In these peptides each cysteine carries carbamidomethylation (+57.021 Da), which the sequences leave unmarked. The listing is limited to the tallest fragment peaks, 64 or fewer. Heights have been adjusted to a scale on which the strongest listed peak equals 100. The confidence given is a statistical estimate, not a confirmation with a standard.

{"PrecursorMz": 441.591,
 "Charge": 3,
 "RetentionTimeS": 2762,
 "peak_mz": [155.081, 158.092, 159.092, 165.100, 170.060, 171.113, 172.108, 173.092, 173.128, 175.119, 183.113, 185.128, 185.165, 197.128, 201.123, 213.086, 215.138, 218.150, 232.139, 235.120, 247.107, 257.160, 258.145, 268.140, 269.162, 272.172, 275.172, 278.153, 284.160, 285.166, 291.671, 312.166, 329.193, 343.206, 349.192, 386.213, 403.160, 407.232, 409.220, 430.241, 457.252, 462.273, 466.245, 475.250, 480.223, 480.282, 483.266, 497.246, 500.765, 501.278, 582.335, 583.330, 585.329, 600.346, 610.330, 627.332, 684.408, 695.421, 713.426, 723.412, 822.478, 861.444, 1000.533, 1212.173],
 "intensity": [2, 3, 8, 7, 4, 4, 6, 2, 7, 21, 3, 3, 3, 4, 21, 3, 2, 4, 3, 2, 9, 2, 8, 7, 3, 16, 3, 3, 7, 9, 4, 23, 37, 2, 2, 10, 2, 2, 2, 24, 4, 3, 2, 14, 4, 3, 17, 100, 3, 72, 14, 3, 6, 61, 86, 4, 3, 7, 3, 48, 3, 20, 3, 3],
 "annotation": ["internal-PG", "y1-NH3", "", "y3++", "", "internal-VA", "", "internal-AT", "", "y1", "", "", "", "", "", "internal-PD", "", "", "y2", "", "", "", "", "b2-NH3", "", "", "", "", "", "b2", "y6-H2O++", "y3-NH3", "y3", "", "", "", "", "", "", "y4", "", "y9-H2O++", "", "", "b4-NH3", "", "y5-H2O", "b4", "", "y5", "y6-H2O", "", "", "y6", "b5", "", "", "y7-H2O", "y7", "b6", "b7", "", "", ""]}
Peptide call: QRPDIIVATPGR [firm]
Formula: C57H99N19O17
Theoretical neutral mass: 1321.7466 Da
Explained intensity: 73%
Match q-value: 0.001
Protein match: DEAD-box ATP-dependent RNA helicase RhpA (rhlE, B3U4Q3)
Residues: 125-136
Order taken from the database: Q1-R2, P3-D4

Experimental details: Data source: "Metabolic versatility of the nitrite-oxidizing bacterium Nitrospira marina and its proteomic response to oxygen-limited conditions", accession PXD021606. Origin (species): Nitrospira marina Nb-295. Nitrospira marina Nb-295 genome was analysed and its physiology tested; the proteome was compared between cultures grown at atmospheric O2 (~200 µM) and O2-limiting conditions (~5.6 µM). Cells were harvested in exponential growth from replicate cultures of each treatment and analysed by shotgun proteomics with spectral counting. Sample conditions: strain: Nb-295; material: cells. The digestion used trypsin. Spectrometer: Q Exactive.